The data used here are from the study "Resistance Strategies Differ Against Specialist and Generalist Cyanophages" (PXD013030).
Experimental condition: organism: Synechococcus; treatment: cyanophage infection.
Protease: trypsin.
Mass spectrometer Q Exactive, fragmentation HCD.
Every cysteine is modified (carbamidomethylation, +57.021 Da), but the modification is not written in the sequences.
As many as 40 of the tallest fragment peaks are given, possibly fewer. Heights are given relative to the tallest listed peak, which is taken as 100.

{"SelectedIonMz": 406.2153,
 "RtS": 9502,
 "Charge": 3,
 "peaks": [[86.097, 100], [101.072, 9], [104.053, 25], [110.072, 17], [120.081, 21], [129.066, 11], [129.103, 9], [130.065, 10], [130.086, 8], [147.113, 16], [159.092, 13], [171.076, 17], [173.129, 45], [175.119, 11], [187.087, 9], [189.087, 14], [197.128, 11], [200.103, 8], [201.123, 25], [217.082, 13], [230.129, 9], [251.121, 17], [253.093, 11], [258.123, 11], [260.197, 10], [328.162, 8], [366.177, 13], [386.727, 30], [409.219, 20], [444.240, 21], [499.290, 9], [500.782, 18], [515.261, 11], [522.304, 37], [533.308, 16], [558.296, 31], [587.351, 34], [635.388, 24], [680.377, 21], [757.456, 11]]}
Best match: TDIDHLLFSR (0.99)
PTMs: none; Chemical formula: C54H85N15O17; Calculated mass: 1215.6248 Da; Precursor error: -0.6 ppm; Share of listed intensity explained: 51%; Bonds covered: 8 of 9; Observed mass: 1215.624 Da; Order not fixed by the main ion series: F8-S9
Ion assignments:
Imm-L/I 86.10
y4 522.30
y9^2 558.30
y6^2 386.73
y5 635.39
y7^2 444.24
Imm-F 120.08
y3 409.22
y8^2 500.78
Imm-H 110.07
a2 189.09
b2 217.08
internal-IDH 366.18
internal-DH 253.09
y1 175.12